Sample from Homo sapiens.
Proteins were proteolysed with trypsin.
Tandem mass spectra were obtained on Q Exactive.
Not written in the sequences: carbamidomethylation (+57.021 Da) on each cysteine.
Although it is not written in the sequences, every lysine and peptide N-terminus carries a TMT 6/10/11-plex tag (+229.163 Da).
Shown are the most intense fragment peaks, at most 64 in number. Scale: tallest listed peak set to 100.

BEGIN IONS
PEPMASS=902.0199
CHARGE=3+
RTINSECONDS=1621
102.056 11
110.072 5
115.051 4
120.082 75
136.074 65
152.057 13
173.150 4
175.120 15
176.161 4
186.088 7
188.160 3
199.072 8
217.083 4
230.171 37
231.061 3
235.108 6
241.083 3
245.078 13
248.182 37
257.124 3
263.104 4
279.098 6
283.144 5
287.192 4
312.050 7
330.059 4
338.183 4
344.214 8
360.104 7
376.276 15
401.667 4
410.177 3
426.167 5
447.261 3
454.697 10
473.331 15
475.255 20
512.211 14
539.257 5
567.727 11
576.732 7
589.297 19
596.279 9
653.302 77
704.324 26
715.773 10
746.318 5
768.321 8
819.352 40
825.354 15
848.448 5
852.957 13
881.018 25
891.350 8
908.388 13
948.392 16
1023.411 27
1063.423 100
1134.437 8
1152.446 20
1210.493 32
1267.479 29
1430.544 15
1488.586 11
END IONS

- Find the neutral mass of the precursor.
  2703.038 Da, i.e. (m/z − 1.00728) × 3.

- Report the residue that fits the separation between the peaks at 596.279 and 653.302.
  The spacing of 57.023 matches glycine (G), whose residue mass is 57.021.

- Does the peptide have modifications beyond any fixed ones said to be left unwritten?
  Yes. To report: oxidation on M14.

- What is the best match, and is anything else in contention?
  GGMNDDEDFYDEDM(+15.99)GDGGGGSYR [confident]

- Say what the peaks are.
  175.120 y1, 338.183 y2, 539.257 y5, 596.279 y6, 653.302 y7, 825.354 y9, 287.192 b1, 344.214 b2, 475.255 b3, 589.297 b4, 704.324 b5, 819.352 b6, 948.392 b7, 1063.423 b8, 1210.493 b9, 1488.586 b11, 908.388 y10-64, 1023.411 y11-64, 1267.479 y13-64, 1430.544 y14-64, 447.261 a3, 115.051 internal GG, 217.083 internal DE-28, 231.061 internal DD, 235.108 internal DF-28, 245.078 internal DE, 263.104 internal DF, 279.098 internal YD, 360.104 internal DDE, 426.167 internal DFY, 102.056 immonium E, 120.082 immonium F, 136.074 immonium Y, 230.171 whole tag

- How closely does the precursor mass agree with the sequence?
  Using the theoretical m/z of 902.0131, one obtains an error of +7.5 ppm.

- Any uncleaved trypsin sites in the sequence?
  It has none.